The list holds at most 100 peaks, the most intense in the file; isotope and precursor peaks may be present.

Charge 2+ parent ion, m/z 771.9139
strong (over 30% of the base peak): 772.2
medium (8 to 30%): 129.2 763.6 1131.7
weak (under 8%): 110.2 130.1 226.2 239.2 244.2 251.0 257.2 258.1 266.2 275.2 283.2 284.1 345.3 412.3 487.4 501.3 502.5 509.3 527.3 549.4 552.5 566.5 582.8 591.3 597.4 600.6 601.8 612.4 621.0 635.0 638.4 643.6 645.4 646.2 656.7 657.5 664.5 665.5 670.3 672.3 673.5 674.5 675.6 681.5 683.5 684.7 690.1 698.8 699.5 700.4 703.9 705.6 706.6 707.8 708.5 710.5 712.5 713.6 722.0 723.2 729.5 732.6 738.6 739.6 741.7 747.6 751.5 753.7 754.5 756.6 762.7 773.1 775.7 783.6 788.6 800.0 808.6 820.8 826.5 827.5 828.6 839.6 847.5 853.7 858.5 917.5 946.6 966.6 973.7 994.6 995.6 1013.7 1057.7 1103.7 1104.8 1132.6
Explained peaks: 110.2 imm H, 129.2 y(1)-H2O, 239.2 b(2)-NH3, 257.2 y(2)-H2O, 275.2 y(2), 412.3 y(3), 549.4 y(4), 597.4 b(5), 635.0 b(10)^2+, 847.5 b(7), 946.6 y(7), 994.6 b(8), 995.6 b(8) isotope, 1131.7 b(9), 1132.6 b(9) isotope
Sequence: VREVLSYFHHQK (99%)
PTMs: none
Theoretical neutral mass: 1541.8103 Da
Precursor error: +1.9 ppm
Cleavages seen: 5 of 11
Protein match: Condensin-2 complex subunit G2 (NCAPG2, Q86XI2)
Taxon: Homo sapiens
Precursor neutral mass: 1541.813 Da

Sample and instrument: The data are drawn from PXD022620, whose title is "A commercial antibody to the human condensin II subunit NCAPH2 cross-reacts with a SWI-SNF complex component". Sample origin: Homo sapiens. Experimental condition: extract: on-bead tryptic digest of immunoprecipitate; method: Orbitrap Fusion. The digestion used trypsin. The experiment used HCD for fragmentation. MS2 resolution: low (0.5 m/z tolerance).